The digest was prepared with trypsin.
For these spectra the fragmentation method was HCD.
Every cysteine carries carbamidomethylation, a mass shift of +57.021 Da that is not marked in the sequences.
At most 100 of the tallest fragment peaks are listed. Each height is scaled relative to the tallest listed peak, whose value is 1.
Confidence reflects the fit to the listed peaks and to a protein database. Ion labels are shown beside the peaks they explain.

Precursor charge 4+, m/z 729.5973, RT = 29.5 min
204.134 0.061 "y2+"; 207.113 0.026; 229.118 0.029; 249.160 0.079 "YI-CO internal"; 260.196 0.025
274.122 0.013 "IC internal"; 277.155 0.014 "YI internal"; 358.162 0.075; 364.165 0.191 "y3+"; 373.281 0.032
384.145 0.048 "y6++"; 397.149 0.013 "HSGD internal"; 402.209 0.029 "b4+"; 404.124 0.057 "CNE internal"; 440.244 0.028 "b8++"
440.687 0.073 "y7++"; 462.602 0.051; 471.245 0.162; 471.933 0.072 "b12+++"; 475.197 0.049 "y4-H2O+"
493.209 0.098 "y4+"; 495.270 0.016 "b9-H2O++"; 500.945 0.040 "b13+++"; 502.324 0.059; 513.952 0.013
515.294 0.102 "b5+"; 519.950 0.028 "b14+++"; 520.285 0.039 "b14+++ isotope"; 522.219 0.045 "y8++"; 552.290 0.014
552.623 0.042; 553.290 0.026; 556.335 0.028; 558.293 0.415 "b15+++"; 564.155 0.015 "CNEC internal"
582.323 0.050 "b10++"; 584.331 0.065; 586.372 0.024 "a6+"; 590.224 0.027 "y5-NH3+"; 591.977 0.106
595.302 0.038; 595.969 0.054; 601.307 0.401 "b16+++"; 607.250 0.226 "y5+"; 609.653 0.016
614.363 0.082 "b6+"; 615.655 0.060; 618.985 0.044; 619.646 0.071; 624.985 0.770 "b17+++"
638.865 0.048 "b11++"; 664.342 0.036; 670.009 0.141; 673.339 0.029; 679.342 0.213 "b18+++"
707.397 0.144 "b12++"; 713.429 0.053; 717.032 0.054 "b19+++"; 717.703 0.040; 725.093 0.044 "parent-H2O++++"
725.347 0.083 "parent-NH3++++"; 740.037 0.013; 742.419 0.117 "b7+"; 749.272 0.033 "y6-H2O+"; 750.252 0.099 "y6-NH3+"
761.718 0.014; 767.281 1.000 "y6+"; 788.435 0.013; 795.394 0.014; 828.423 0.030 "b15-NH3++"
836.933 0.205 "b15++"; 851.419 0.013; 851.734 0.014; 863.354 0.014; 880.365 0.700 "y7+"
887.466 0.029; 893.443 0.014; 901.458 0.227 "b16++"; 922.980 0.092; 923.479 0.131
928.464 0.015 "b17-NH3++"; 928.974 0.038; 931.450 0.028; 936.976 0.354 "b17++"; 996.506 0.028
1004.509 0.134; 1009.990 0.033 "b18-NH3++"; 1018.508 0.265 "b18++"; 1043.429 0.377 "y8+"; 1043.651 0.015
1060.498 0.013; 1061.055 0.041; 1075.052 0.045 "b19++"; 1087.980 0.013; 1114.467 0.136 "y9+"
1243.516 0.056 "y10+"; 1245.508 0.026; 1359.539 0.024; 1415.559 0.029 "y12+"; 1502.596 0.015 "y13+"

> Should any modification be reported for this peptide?
No reportable modification.

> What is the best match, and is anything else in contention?
1) RSSALVQHQRIHSGDEAYICNECGK [firm, 99%]